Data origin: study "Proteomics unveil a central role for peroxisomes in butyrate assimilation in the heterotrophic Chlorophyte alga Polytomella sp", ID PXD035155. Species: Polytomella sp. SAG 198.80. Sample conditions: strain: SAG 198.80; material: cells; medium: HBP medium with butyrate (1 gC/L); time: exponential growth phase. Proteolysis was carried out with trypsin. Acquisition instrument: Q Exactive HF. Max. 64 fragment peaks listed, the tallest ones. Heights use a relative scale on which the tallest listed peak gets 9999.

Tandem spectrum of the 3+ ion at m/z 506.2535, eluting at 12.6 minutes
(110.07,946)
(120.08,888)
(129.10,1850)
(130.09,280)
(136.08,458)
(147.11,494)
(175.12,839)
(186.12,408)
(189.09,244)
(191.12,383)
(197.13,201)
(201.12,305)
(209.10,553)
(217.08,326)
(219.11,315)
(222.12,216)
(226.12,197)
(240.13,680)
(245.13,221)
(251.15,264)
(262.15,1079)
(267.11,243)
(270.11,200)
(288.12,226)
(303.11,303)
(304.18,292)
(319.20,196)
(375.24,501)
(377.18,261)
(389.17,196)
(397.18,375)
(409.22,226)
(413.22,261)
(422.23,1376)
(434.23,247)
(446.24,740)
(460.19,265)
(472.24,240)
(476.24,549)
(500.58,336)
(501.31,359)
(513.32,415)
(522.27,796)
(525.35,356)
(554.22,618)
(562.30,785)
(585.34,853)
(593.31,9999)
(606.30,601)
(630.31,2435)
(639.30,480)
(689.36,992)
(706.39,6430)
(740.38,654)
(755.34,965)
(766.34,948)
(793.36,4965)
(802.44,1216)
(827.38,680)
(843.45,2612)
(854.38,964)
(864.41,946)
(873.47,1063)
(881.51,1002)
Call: EKSEAEHLSMLSR
Assignment confidence: firm, 99%
Mods: none; Precursor mass error: +2.3 ppm; Bond coverage: 8 of 12; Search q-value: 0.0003
Fragment annotation: 175.12 y1; 262.15 y2; 375.24 y3; 593.31 y5; 706.39 y6; 843.45 y7; 422.23 y7(2+); 522.27 y9(2+); 630.31 y11(2+); 245.13 y2-NH3; 689.36 y6-NH3; 413.22 y7-H2O(2+); 240.13 b2-H2O; 397.18 b7-H2O(2+); 500.58 prec-NH3(3+); 189.09 int(SE-CO); 201.12 int(LS); 217.08 int(SE); 251.15 int(HL); 267.11 int(EH); 270.11 int(SEA-H2O); 288.12 int(SEA); 110.07 Imm-H